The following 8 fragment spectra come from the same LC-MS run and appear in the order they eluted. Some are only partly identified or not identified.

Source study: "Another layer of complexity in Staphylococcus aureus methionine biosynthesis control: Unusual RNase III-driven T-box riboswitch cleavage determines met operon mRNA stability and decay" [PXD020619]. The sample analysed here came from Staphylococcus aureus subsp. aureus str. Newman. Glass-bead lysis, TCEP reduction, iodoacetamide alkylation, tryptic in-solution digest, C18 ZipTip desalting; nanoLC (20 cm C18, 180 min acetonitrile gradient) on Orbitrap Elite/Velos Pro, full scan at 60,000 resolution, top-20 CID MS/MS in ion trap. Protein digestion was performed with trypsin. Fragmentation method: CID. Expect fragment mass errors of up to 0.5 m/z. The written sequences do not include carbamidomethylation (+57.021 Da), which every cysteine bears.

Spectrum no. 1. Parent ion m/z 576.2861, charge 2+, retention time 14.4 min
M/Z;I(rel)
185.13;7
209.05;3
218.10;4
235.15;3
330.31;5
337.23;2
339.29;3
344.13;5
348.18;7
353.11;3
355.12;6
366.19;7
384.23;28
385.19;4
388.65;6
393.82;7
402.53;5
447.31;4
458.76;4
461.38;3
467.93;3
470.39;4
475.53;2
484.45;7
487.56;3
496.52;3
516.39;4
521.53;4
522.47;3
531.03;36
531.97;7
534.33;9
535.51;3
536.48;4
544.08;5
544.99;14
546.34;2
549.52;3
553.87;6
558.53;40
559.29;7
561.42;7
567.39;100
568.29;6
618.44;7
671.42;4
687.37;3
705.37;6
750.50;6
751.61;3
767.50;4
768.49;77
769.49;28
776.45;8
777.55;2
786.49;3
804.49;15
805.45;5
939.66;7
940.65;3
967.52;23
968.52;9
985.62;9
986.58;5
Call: CGR(+10)PHSVYR(+10) 99%
Mods: a heavy SILAC label on R3 and a heavy SILAC label on R9 | Observed mass: 1150.558 Da
Fragment ions:
mz,ion
185.13,y1+
218.10,b2+
330.31,y2-H2O+
348.18,y2+
366.19,b3-H2O+
384.23,b3+
385.19,b3+ 13C
447.31,y3+
516.39,y4-H2O+
534.33,y4+
535.51,y4+ 13C
567.39,precursor-H2O++
618.44,b5+
671.42,y5+
687.37,b6-H2O+
705.37,b6+
750.50,y6-H2O+
751.61,y6-H2O+ 13C
768.49,y6+
769.49,y6+ 13C
776.45,a7+
786.49,b7-H2O+
804.49,b7+
805.45,b7+ 13C
967.52,b8+
968.52,b8+ 13C

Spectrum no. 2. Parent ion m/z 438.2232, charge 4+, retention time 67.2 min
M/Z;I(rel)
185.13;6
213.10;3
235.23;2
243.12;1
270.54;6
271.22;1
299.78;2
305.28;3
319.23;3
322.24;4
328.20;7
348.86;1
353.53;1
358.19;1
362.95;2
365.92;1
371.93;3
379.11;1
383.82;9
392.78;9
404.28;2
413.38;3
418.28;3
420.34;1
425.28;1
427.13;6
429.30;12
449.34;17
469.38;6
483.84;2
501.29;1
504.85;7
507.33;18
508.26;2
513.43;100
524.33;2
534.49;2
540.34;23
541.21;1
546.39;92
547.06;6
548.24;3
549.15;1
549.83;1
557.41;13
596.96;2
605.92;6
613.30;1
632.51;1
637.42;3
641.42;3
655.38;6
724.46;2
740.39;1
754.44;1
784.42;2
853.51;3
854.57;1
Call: IVR(+10)EESELEDAFHR(+10) 99%
Mods: a heavy SILAC label on R3 and a heavy SILAC label on R14 | Observed mass: 1748.864 Da
Fragment ions:
mz,ion
213.10,b2+
305.28,y2-NH3+
322.24,y2+
328.20,y5++
362.95,b6++
392.78,y6++
418.28,b7-H2O++
449.34,y7++
469.38,y3+
483.84,b8++
507.33,y12-H2O+++
513.43,y12+++
540.34,y4+
541.21,y4+ 13C
546.39,y13+++
557.41,y9++
605.92,b10++
637.42,b5+
641.42,b11++
655.38,y5+
853.51,b7+
854.57,b7+ 13C

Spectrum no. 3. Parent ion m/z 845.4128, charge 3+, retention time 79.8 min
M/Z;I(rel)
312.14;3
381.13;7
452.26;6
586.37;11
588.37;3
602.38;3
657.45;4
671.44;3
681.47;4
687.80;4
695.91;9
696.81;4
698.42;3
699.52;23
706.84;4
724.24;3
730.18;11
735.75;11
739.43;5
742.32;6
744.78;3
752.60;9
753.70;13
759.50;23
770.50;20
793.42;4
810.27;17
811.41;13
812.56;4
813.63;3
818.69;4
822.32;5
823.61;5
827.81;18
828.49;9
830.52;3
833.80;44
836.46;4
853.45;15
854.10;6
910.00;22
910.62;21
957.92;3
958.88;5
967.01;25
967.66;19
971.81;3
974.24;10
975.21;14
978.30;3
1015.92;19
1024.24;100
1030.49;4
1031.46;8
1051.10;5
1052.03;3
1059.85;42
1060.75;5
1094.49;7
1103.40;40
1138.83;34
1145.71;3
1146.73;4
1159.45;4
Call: EEASANNLSDISQEAQEVQEAK(+8)K(+8) 99%
Mods: a heavy SILAC label on K22 and a heavy SILAC label on K23 | Observed mass: 2533.217 Da
Fragment ions:
mz,ion
312.14,b3-H2O+
695.91,y12++
735.75,y20+++ or b14-H2O++
744.78,b14++
752.60,y13++
759.50,y21+++
810.27,y14++
830.52,y7-NH3+
853.45,y15++
910.00,y16++
967.01,y17++
1024.24,y18++
1031.46,b10+
1059.85,y19++
1103.40,y20++
1138.83,y21++

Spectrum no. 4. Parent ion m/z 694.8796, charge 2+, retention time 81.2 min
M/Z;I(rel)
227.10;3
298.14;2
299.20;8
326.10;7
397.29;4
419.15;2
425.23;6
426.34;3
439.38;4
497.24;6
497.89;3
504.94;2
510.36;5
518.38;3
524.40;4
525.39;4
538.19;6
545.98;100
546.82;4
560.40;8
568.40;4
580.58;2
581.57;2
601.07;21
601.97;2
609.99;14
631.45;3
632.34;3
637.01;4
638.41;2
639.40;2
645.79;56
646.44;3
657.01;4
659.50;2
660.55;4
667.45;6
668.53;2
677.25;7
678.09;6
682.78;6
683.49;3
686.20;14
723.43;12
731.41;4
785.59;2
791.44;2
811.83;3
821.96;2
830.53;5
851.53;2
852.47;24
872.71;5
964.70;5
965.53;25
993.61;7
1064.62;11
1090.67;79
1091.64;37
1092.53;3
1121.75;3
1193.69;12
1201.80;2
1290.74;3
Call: GLQPPEELVEAAK(+8) 99%
Mods: a heavy SILAC label on K13 | Observed mass: 1387.745 Da
Fragment ions:
mz,ion
299.20,b3+
545.98,y10++
601.07,y11-H2O++
609.99,y11++
638.41,y6+
686.20,precursor-H2O++
723.43,a7+
993.61,y9+
1064.62,a10+
1090.67,y10+
1091.64,y10+ 13C

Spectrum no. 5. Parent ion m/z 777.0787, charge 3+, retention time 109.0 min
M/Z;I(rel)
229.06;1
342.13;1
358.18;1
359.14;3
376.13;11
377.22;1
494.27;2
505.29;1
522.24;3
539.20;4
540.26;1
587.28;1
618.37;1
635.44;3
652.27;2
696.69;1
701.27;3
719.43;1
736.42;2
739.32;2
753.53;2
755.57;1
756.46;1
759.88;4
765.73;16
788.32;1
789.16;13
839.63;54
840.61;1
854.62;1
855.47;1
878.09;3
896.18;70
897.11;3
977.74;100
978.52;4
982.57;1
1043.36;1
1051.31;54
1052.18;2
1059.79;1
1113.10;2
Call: NNFYITPSGMLTK(+8)PQFDLVK(+8) 90%
Mods: a heavy SILAC label on K13 and a heavy SILAC label on K20 | Observed mass: 2328.214 Da
Fragment ions:
mz,ion
359.14,b3-NH3+
376.13,b3+
377.22,b3+ 13C
494.27,y13+++
522.24,b4-NH3+
539.20,b4+
540.26,b4+ 13C
652.27,b5+
701.27,y18+++
789.16,y14++
839.63,y15++
896.18,y16++
977.74,y17++
1051.31,y18++

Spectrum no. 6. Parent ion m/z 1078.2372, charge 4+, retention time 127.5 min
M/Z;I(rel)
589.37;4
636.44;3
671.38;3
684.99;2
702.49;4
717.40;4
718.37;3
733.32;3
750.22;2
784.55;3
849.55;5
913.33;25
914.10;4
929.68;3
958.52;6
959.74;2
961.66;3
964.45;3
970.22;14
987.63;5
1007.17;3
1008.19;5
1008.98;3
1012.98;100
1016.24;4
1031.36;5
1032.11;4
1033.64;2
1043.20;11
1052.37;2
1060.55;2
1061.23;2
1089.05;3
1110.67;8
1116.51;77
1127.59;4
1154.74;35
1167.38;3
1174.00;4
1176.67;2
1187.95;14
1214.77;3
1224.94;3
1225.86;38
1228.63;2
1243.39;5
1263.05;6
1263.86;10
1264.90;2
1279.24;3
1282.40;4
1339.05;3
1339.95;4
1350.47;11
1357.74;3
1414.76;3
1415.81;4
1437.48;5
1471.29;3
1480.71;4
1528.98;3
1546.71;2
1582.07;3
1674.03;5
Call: FDPYLNVDPGTMSPYQHGEVFVTDDGAETDLDLGHYER(+10) 90%
Mods: a heavy SILAC label on R38 | Observed mass: 4308.920 Da
Fragment ions:
mz,ion
636.44,b5+
671.38,y5+
733.32,b6-NH3+
750.22,b6+
784.55,y6+
913.33,b16++
964.45,b8+
1116.51,y30+++
1127.59,y9+
1154.74,y31+++
1187.95,y32+++
1225.86,y33+++
1228.63,y10+
1350.47,b12+
1357.74,y11+
1480.71,y26++
1674.03,y30++

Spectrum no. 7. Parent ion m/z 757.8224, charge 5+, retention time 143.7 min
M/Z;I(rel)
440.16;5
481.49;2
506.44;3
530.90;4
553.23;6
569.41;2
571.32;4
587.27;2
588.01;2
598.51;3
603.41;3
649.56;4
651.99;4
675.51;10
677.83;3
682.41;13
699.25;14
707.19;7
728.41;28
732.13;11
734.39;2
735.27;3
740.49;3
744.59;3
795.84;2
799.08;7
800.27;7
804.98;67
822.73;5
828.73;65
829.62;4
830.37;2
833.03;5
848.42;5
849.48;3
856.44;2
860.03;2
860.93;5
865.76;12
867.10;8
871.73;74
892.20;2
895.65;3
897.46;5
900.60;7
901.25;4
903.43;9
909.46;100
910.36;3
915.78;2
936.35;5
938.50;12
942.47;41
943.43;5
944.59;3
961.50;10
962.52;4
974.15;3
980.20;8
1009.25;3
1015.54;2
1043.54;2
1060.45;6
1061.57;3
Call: EAQEIYNIVLEAETSAIQAIK(+8)PGIPLK(+8)DIDHIAR(+10) 99%
Mods: a heavy SILAC label on K21, a heavy SILAC label on K27 and a heavy SILAC label on R34 | Observed mass: 3784.076 Da
Fragment ions:
mz,ion
506.44,y4+
571.32,b5+
675.51,y18+++
699.25,y19+++
728.41,y20+++
732.13,y13++
804.98,y22+++
828.73,y23+++
830.37,b7-H2O+
848.42,b7+
865.76,y24-H2O+++
871.73,y24+++
903.43,y25-H2O+++
909.46,y25+++
942.47,y26+++
961.50,b8+
962.52,b8+ 13C
1060.45,b9+
1061.57,b9+ 13C

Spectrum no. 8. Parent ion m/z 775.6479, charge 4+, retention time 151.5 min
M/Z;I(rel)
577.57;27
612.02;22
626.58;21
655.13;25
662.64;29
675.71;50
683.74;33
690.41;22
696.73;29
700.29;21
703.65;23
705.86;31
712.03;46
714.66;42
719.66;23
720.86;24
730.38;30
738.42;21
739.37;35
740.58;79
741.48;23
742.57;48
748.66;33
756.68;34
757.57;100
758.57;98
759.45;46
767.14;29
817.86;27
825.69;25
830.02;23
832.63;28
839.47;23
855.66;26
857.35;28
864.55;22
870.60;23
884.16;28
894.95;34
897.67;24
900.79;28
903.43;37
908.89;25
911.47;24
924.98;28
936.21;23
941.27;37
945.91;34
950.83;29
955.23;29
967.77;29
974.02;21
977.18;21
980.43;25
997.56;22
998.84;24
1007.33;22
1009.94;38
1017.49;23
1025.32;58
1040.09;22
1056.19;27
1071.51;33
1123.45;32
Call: no peptide assigned
Observed mass: 3098.562 Da